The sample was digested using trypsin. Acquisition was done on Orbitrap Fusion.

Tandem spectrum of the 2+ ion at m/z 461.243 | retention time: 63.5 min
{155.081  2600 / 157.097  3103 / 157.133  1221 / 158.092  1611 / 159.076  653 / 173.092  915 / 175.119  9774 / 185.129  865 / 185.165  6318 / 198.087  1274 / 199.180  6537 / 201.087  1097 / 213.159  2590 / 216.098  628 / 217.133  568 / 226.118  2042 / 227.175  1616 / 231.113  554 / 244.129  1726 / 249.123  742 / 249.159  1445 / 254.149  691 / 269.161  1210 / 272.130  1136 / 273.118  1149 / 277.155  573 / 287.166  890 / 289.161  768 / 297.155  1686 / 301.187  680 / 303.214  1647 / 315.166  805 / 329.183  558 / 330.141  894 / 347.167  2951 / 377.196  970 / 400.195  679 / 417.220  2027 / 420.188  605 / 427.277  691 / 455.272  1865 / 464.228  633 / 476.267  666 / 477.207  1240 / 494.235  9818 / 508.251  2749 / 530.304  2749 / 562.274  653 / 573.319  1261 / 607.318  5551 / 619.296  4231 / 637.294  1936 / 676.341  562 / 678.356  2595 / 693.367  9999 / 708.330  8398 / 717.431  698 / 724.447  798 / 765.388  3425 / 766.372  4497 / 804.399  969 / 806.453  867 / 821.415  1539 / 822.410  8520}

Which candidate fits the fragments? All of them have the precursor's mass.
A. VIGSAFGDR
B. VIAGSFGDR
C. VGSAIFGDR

The answer is C, VGSAIFGDR. b and y ions with a match: 5 for A, 5 for B and 10 for C.

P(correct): 0.99
Explained peaks:
157.10	b_2
157.13	AI-CO internal
158.09	y_1-NH3
159.08	SA internal
175.12	y_1
185.13	AI internal
198.09	GSA-H2O internal
216.10	GSA internal
226.12	b_3-H2O
244.13	b_3
273.12	y_2-NH3
297.16	b_4-H2O
315.17	b_4
329.18	GSAI internal
330.14	y_3-NH3
347.17	y_3
477.21	y_4-NH3
494.24	y_4
607.32	y_5
678.36	y_6
765.39	y_7
804.40	y_8-H2O
822.41	y_8
Further peaks fit a co-eluting peptide: LIYLQNR/2 at m/z 460.27, with b_2 227.18, y_2 289.16, y_3 417.22, y_4 530.30, y_5 693.37, y_6 806.45